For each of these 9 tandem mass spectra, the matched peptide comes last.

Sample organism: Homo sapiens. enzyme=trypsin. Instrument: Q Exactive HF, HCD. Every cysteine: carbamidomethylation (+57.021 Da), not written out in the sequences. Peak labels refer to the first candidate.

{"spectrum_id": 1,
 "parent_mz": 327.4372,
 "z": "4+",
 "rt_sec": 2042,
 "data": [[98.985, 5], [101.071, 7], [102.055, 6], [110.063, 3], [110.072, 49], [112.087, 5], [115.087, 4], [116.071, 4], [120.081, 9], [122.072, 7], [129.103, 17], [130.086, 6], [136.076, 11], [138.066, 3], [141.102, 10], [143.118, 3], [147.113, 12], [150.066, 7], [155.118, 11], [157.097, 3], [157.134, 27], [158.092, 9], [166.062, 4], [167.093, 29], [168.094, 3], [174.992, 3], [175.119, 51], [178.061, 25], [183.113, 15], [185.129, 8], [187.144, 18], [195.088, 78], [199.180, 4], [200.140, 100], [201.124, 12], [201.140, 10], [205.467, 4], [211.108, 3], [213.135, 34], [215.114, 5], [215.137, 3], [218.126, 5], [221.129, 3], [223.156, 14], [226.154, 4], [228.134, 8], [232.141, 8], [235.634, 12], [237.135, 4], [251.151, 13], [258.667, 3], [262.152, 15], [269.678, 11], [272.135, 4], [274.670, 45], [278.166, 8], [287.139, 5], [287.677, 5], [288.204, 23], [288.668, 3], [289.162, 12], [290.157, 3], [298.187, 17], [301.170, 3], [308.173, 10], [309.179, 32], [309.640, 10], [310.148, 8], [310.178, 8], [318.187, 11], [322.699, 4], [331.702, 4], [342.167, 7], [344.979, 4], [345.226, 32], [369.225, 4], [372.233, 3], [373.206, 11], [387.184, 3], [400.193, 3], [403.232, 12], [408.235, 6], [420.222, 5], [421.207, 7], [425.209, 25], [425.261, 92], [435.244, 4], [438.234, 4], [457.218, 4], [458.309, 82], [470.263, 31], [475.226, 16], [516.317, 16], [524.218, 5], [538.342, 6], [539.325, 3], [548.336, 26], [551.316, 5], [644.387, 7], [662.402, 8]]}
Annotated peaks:
175.119,y1 +R
289.162,y2 +N
475.226,y4 +GE
226.154,b2 +KP
662.402,b6
331.702,b6^2
158.092,y1-NH3
272.135,y2-NH3
400.193,y3-H2O
457.218,y4-H2O
644.387,b6-H2O
322.699,b6-H2O^2
372.233,b7-H2O^2
102.055,Imm-E
110.072,Imm-H
112.087,Imm-R-NH3
Leading candidate: KPHVVTVAGENR
Confidence in the match: good, 90%
Bond coverage: 5 of 11

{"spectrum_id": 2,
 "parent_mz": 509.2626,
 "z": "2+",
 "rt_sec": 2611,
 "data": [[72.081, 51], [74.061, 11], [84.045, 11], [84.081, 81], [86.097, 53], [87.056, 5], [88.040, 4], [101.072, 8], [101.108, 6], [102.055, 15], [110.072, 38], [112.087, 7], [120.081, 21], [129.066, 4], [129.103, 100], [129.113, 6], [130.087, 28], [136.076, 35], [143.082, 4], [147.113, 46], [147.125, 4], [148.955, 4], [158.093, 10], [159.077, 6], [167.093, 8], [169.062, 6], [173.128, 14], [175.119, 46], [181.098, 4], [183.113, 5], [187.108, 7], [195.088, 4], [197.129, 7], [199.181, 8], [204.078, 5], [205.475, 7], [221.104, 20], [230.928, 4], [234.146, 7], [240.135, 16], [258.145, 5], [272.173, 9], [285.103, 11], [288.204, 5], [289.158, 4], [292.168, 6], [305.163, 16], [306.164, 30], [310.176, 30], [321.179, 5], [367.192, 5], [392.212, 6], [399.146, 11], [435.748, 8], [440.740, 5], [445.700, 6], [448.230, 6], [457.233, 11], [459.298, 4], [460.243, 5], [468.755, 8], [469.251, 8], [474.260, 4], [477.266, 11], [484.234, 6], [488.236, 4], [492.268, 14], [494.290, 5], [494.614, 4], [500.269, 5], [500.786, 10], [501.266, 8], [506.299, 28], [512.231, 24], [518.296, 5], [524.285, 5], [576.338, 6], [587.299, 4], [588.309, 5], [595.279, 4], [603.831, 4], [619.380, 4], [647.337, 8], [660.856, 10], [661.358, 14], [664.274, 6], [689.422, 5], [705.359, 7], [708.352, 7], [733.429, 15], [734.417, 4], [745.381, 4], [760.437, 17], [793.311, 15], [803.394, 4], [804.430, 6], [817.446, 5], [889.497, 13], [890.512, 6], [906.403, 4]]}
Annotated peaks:
147.113,y1 +K
310.176,y2 +Y
506.299,y4 +PV
619.380,y5 +I
733.429,y6 +N
435.748,y7^2 +H
285.103,b2 +M(+15.99)H
399.146,b3 +N
512.231,b4 +I
708.352,b6 +PV
129.103,y1-H2O
130.087,y1-NH3
292.168,y2-H2O
221.104,b2-CH4SO
448.230,b4-CH4SO
484.234,a4
477.266,precursor-CH4SO^2
72.081,Imm-V
84.081,Imm-K-NH3
86.097,Imm-L/I
87.056,Imm-N
101.108,Imm-K
110.072,Imm-H
136.076,Imm-Y
Leading candidate: M(+15.99)HNIPVYK
Confidence in the match: firm, 99%
Bond coverage: 6 of 7

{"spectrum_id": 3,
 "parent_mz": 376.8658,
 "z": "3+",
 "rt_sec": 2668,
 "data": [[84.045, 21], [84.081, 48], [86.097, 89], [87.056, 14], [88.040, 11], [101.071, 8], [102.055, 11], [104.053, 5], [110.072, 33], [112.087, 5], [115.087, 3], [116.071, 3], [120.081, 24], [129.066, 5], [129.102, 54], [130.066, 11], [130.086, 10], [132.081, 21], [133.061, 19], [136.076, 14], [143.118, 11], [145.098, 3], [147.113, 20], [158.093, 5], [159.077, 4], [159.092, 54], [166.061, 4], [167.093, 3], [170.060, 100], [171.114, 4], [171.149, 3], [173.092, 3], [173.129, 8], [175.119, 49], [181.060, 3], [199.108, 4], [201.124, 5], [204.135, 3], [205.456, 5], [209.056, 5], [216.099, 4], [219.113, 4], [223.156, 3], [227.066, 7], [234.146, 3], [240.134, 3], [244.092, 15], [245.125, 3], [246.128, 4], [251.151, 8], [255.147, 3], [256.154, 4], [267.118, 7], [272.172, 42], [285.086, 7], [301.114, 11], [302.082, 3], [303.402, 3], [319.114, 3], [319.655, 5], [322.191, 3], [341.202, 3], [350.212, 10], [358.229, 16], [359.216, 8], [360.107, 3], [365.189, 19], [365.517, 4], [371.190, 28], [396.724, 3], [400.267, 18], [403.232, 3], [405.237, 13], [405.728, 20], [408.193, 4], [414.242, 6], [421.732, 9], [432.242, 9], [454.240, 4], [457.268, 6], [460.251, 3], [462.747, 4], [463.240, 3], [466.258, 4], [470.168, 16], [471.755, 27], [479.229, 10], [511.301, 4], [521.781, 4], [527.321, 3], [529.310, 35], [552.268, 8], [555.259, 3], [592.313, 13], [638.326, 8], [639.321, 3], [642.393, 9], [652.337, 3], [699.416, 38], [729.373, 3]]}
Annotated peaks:
175.119,y1 +R
272.172,y2 +P
400.267,y3 +K
529.310,y4 +E
642.393,y5 +L
699.416,y6 +G
350.212,y6^2
414.242,y7^2 +Q
471.755,y8^2 +D
158.093,y1-NH3
255.147,y2-NH3
511.301,y4-H2O
256.154,y4-H2O^2
405.237,y7-H2O^2
405.728,y7-NH3^2
462.747,y8-H2O^2
463.240,y8-NH3^2
470.168,b4-NH3
371.190,precursor-NH3^3
301.114,int(DQG)
84.045,Imm-E-H2O
84.081,Imm-K-NH3
86.097,Imm-L/I
88.040,Imm-D
101.071,Imm-Q
102.055,Imm-E
112.087,Imm-R-NH3
159.092,Imm-W
Leading candidate: WDQGLEKPR
Confidence in the match: firm, 99%
Bond coverage: 8 of 8

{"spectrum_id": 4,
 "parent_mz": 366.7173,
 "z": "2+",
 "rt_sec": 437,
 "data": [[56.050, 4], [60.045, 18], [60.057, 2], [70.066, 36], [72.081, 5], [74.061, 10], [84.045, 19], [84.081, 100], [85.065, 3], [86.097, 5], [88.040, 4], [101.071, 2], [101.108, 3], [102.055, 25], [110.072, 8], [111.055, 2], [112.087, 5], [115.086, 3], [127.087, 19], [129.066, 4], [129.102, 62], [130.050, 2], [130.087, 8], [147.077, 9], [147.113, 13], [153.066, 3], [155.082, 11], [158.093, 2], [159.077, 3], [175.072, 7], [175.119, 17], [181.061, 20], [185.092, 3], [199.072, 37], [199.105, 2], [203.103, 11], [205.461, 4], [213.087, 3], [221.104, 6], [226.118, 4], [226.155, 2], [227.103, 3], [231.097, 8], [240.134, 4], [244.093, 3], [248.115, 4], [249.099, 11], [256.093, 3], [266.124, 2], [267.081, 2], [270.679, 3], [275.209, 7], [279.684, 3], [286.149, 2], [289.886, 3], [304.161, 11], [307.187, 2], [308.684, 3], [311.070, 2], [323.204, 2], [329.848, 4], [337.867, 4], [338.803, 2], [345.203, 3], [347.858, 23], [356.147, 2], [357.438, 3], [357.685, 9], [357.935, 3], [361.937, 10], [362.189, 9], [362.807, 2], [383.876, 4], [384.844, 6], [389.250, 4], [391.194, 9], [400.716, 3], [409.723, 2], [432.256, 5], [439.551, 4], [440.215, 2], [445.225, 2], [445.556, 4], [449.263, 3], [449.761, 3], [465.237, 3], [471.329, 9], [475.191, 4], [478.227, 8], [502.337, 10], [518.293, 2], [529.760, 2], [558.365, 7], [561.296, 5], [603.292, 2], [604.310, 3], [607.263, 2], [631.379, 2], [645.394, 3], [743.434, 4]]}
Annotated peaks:
147.113,y1 +K
275.209,y2 +K
471.329,y4 +PV
558.365,y5 +S
279.684,y5^2
645.394,y6 +S
323.204,y6^2
175.072,b2 +SS
129.102,y1-H2O
130.087,y1-NH3
270.679,y5-H2O^2
244.093,b3-H2O
440.215,b5-H2O
60.045,a1
147.077,a2
70.066,Imm-P
72.081,Imm-V
84.081,Imm-K-NH3
101.108,Imm-K
Leading candidate: SSSPVKK
Confidence in the match: good, 90%
Bond coverage: 5 of 6

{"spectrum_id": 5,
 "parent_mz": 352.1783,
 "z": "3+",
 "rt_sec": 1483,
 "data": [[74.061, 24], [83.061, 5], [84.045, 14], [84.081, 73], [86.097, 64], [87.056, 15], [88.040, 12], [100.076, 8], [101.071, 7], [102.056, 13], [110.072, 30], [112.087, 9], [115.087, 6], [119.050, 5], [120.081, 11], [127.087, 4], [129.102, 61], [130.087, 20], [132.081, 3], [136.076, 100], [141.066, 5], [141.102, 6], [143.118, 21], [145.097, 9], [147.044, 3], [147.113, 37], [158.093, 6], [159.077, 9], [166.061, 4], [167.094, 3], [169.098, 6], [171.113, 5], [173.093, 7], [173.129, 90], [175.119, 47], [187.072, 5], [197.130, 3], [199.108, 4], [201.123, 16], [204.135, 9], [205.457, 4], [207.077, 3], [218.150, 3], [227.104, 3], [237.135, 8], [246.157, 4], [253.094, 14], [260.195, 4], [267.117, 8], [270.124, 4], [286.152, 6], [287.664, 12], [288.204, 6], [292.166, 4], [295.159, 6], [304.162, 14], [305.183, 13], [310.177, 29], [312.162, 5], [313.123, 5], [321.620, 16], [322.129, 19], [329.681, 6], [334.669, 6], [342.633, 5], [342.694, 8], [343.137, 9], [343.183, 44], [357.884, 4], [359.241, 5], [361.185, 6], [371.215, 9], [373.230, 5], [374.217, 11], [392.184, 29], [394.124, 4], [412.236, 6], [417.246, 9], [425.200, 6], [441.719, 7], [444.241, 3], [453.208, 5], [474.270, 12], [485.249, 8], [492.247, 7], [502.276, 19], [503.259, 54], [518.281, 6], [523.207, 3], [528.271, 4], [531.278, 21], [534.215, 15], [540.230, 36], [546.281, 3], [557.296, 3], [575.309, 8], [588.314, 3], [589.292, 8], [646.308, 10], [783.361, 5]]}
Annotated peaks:
147.113,y1 +K
74.061,y1^2
204.135,y2 +G
305.183,y3 +T
531.278,y5 +PE
646.308,y6 +D
783.361,y7 +H
392.184,y7^2
441.719,y8^2 +V
492.247,y9^2 +T
173.093,b2 +AT
129.102,y1-H2O
130.087,y1-NH3
145.097,a2
84.045,Imm-E-H2O
84.081,Imm-K-NH3
88.040,Imm-D
102.056,Imm-E
110.072,Imm-H
Leading candidate: ATVHDPETGK
Confidence in the match: firm, 99%
Bond coverage: 8 of 9

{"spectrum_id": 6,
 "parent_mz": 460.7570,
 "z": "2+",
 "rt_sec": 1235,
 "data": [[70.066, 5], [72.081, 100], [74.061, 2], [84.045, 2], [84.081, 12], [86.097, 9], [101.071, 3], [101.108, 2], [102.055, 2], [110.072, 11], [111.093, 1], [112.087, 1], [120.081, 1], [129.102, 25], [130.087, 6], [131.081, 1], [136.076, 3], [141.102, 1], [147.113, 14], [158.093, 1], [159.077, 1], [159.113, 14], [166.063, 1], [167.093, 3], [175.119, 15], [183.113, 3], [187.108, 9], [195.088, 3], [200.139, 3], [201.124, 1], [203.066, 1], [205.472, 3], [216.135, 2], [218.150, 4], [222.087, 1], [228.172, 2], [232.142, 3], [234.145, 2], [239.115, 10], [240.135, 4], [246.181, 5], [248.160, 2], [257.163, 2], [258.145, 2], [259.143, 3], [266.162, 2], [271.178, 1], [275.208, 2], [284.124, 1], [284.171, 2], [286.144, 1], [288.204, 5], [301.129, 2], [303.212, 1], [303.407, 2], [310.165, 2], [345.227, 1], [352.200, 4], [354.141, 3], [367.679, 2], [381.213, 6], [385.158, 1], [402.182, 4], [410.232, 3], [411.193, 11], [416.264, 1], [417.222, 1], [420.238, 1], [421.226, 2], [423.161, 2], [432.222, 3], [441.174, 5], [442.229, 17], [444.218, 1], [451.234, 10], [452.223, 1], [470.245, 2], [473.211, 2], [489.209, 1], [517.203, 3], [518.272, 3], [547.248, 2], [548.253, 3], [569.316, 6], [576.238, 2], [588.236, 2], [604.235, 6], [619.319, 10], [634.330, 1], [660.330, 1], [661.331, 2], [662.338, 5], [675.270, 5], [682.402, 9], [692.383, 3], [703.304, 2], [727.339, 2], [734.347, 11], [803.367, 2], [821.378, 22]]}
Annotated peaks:
175.119,y1 +R
470.245,y4 +AHS
569.316,y5 +V
682.402,y6 +L
410.232,y7^2 +H
239.115,b2 +TH
352.200,b3 +L
158.093,y1-NH3
74.061,a1
72.081,Imm-V
86.097,Imm-L/I
110.072,Imm-H
112.087,Imm-R-NH3
Leading candidate: THLVAHSR
Confidence in the match: firm, 98%
Bond coverage: 5 of 7

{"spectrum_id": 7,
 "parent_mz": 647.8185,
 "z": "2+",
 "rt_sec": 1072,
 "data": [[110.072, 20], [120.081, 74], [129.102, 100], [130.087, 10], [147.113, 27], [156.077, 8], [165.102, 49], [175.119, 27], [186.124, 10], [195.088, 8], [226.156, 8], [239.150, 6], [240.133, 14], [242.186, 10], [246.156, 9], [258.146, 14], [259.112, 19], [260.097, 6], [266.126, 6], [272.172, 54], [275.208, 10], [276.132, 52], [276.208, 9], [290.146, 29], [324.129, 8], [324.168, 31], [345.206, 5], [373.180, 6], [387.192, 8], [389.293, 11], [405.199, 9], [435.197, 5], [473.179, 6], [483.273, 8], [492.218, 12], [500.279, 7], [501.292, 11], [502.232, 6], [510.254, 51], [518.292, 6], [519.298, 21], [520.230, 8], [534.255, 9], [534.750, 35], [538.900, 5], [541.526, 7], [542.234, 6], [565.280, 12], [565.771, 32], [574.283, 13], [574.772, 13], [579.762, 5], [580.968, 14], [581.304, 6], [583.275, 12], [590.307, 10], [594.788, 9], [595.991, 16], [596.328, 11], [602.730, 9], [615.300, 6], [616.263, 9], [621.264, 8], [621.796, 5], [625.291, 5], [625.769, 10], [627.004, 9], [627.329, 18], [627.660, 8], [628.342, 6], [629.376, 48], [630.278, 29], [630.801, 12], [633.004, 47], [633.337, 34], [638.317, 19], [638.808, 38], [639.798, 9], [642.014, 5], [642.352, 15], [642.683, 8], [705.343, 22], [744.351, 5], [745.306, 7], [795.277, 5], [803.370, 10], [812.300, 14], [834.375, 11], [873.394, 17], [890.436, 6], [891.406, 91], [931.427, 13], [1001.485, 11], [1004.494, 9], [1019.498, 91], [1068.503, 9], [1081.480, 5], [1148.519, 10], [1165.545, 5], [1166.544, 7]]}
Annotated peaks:
147.113,y1 +K
405.199,y3 +EE
520.230,y4 +D
705.343,y6 +GK
834.375,y7 +E
891.406,y8 +G
510.254,y9^2 +K
574.283,y10^2 +Q
276.132,b2 +FQ
890.436,b8
1148.519,b10 +EE
129.102,y1-H2O
130.087,y1-NH3
258.146,y2-H2O
387.192,y3-H2O
565.280,y10-H2O^2
565.771,y10-NH3^2
638.808,precursor-H2O^2
120.081,Imm-F
Leading candidate: FQKGEGKDEEK
Confidence in the match: firm, 99%
Bond coverage: 8 of 10

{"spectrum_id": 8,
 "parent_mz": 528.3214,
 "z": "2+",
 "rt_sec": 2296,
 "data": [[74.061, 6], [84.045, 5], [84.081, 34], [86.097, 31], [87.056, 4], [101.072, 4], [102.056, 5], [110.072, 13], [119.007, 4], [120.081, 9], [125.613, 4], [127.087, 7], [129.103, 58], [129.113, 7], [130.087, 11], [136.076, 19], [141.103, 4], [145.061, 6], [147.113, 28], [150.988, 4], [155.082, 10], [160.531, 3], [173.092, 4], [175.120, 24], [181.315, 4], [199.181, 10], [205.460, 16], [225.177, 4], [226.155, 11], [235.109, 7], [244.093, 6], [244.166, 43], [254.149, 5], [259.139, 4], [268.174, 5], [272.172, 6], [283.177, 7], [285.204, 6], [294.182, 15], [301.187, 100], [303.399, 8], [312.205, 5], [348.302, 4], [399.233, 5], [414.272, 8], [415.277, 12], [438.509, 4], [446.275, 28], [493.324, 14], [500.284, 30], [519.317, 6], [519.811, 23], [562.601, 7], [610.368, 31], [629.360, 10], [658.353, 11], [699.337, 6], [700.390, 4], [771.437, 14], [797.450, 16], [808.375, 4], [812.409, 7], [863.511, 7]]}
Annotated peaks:
175.120,y1 +R
446.275,y4 +GLT
658.353,y6 +PD
771.437,y7 +L
285.204,b2 +KR
610.368,b5 +LPD
259.139,y2-NH3
268.174,b2-NH3
863.511,b8-H2O
519.317,precursor-H2O^2
519.811,precursor-NH3^2
74.061,Imm-T
84.081,Imm-K-NH3
86.097,Imm-L/I
129.113,Imm-R
Leading candidate: KRLPDGLTR
Confidence in the match: good, 95%
Bond coverage: 4 of 8

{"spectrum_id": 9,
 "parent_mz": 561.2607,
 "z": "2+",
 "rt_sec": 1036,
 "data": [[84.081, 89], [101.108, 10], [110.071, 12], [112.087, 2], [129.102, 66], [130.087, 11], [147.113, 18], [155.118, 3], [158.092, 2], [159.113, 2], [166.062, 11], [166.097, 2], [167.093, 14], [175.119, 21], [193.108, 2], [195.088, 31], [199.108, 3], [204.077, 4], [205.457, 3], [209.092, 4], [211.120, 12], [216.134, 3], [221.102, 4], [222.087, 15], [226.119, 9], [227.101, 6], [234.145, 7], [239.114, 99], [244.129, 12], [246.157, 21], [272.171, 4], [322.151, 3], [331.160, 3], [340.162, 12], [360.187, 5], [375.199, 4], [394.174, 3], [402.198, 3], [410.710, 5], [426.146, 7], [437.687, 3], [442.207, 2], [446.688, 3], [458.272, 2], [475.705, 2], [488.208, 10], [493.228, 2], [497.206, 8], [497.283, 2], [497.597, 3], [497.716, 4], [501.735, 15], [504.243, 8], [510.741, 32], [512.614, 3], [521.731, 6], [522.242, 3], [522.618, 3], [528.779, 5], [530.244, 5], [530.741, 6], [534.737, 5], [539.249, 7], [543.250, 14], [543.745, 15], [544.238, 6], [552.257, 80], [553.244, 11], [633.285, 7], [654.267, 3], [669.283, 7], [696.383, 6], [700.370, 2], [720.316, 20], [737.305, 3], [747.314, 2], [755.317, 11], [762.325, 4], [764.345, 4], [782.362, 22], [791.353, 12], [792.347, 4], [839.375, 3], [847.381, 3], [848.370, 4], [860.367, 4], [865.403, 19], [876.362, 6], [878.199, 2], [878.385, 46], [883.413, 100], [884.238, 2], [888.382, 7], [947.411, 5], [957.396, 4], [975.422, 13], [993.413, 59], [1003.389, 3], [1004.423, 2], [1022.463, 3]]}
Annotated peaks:
175.119,y1 +R
246.157,y2 +A
375.199,y3 +E
504.243,y4 +E
633.285,y5 +E
720.316,y6 +S
791.353,y7 +A
878.385,y8 +S
993.413,y9 +D
497.206,y9^2
244.129,b2 +KD
331.160,b3 +S
402.198,b4 +A
747.314,b7 +SEE
876.362,b8 +E
158.092,y1-NH3
860.367,y8-H2O
488.208,y9-H2O^2
226.119,b2-H2O
227.101,b2-NH3
101.108,a1
216.134,a2
552.257,precursor-H2O^2
84.081,Imm-K-NH3
112.087,Imm-R-NH3
Leading candidate: KDSASEEEAR
Confidence in the match: firm, 99%
Bond coverage: 9 of 9